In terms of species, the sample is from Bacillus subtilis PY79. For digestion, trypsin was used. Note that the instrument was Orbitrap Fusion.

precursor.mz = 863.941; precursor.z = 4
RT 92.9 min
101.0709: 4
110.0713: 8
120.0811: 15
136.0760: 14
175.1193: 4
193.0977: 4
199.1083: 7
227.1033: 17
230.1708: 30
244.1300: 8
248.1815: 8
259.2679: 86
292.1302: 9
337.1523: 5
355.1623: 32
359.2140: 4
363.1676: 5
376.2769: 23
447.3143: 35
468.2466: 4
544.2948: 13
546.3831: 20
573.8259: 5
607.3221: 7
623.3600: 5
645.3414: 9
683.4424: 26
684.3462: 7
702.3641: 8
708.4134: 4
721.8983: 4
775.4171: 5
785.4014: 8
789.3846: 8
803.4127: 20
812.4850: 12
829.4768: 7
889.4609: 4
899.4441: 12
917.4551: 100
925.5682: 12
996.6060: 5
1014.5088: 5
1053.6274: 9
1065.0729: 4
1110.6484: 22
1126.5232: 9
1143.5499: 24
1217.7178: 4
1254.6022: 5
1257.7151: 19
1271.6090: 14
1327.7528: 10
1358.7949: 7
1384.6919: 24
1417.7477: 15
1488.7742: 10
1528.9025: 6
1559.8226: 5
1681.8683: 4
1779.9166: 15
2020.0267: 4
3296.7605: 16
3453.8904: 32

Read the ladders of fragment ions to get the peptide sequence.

The precursor has m/z 863.941 and charge 4+, which gives a neutral mass of 3451.735 Da.

y series, reading in from the C-terminus, initial value water plus a proton (19.018):
y1 376.2769: +357.2591 = K(+229.16)
y2 447.3143: +71.0374 = A
y3 546.3831: +99.0688 = V
y4 683.4424: +137.0593 = H
y5 812.4850: +129.0426 = E
y6 925.5682: +113.0832 = L/I
y7 996.6060: +71.0378 = A
y8 1053.6274: +57.0214 = G
y9 1110.6484: +57.0210 = G
y10 1257.7151: +147.0667 = F
y11 1417.7477: +160.0326 = C(+57.02)
y12 1488.7742: +71.0265 = A
y13 1559.8226: +71.0484 = A
y15 1779.9166: +220.0940 = a gap that fits G + Y (order open)
Gap between the last y ion and the whole peptide (MH+): 1672.83 = residues left unassigned

We read the b series from the N-terminus, starting from a proton (1.007):
b1 359.2140: +358.2067 = E with the terminal +229.16
b3 544.2948: +185.0808 = a gap that fits A + N, or G + Q (order open)
b4 645.3414: +101.0466 = T
b5 702.3641: +57.0227 = G
b6 803.4127: +101.0486 = T
b7 917.4551: +114.0424 = N
b8 1014.5088: +97.0537 = P
b9 1143.5499: +129.0411 = E
b10 1271.6090: +128.0591 = Q
b11 1384.6919: +113.0829 = L/I

Between the cleavages of b 1384.6919 and y 1779.9166, by the precursor mass: 289.14 = residues left unassigned

The steps fix [TMT6plex]-E[185.0808 Da]TGTNPEQL[289.14 Da][220.0940 Da]AAC[Carbamidomethyl]FGGALEHVAK[TMT6plex], where a mass stands for residues that they leave open. Read L as L or I.

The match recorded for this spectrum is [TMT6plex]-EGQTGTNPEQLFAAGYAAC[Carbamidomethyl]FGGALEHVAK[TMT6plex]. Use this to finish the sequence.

GQ accounts for the 185.0808 gap (calc. 185.080).
FAA accounts for the 289.14 gap (calc. 289.143).
GY accounts for the 220.0940 gap (calc. 220.085).
Total: 3451.724 Da calculated, 3451.735 Da from the precursor.

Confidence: 99%
What each peak is: 376.28: y1, 447.31: y2, 546.38: y3, 683.44: y4, 812.49: y5, 925.57: y6, 996.61: y7, 1053.63: y8, 1110.65: y9, 1257.72: y10, 1417.75: y11, 1488.77: y12, 1559.82: y13, 1779.92: y15, 359.21: b1, 544.29: b3, 645.34: b4, 702.36: b5, 803.41: b6, 917.46: b7, 1014.51: b8, 1143.55: b9, 1271.61: b10, 1384.69: b11, 684.35: b5-H2O, 785.40: b6-H2O, 899.44: b7-H2O, 1126.52: b9-NH3, 775.42: a6, 889.46: a7, 199.11: int PE-CO, 227.10: int PE, 292.13: int AGY, 337.15: int PEQ-H2O, 355.16: int PEQ, 363.17: int AAGY, 468.25: int PEQL, 101.07: imm. Q, 110.07: imm. H, 120.08: imm. F, 136.08: imm. Y, 230.17: intact tag